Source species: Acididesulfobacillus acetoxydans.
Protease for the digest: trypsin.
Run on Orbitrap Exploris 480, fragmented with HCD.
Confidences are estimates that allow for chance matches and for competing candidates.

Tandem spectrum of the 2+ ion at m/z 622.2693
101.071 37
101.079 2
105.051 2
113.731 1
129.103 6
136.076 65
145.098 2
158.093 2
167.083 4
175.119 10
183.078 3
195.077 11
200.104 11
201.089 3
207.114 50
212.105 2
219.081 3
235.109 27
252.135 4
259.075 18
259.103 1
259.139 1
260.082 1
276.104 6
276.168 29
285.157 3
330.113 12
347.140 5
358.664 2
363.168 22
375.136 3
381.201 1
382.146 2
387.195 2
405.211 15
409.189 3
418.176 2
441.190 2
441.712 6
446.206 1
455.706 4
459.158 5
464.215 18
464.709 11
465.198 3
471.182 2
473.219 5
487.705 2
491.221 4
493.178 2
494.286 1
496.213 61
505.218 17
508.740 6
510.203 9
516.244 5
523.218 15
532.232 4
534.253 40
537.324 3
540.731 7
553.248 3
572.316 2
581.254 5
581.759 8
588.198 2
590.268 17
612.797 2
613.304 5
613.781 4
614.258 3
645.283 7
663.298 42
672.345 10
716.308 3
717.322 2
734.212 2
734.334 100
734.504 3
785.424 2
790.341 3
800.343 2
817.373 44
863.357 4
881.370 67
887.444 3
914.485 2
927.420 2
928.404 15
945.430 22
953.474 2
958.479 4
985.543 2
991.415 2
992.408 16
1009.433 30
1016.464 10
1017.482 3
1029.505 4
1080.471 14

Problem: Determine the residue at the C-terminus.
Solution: R (arginine).

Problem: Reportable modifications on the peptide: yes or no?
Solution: Yes, the peptide carries oxidation on M4.

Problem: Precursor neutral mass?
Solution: Neutral mass = 2 × (m/z − 1.00728) = 1242.524 Da.

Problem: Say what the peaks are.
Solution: [(101.071, "immonium Q"), (136.076, "immonium Y"), (158.093, "y1-NH3"), (175.119, "y1"), (183.078, "internal AE-H2O"), (200.104, "internal AQ"), (201.089, "internal AE"), (207.114, "a2"), (219.081, "internal M[Oxidation]A"), (235.109, "b2"), (259.139, "y2-NH3"), (276.104, "internal QM[Oxidation]"), (276.168, "y2"), (347.140, "internal AQM[Oxidation]"), (358.664, "y6-H2O 2+"), (363.168, "b3"), (405.211, "y3"), (409.189, "y7-CH4SO 2+"), (418.176, "internal AQM[Oxidation]A"), (441.190, "y7 2+"), (446.206, "b4-CH4SO"), (473.219, "y8-CH4SO 2+"), (493.178, "b4-NH3"), (496.213, "y8-H2O 2+"), (505.218, "y8 2+"), (508.740, "y9-CH4SO 2+"), (510.203, "b4"), (516.244, "y4-H2O"), (534.253, "y4"), (540.731, "y9 2+"), (590.268, "parent-CH4SO 2+"), (645.283, "y5-H2O"), (663.298, "y5"), (734.334, "y6"), (817.373, "y7-CH4SO"), (863.357, "y7-H2O"), (881.370, "y7"), (945.430, "y8-CH4SO"), (991.415, "y8-H2O"), (992.408, "y8-NH3"), (1009.433, "y8"), (1016.464, "y9-CH4SO"), (1080.471, "y9")]

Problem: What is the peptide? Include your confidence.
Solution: {"YAQM[Oxidation]AEEETR": "99%"}

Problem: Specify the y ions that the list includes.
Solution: y1, y2, y3, y4, y5, y6, y7, y8 and y9.

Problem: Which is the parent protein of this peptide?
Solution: Ketoisovalerate oxidoreductase subunit VorB (DEACI_2534, A0A8S0W3Y4), residues 229 to 238.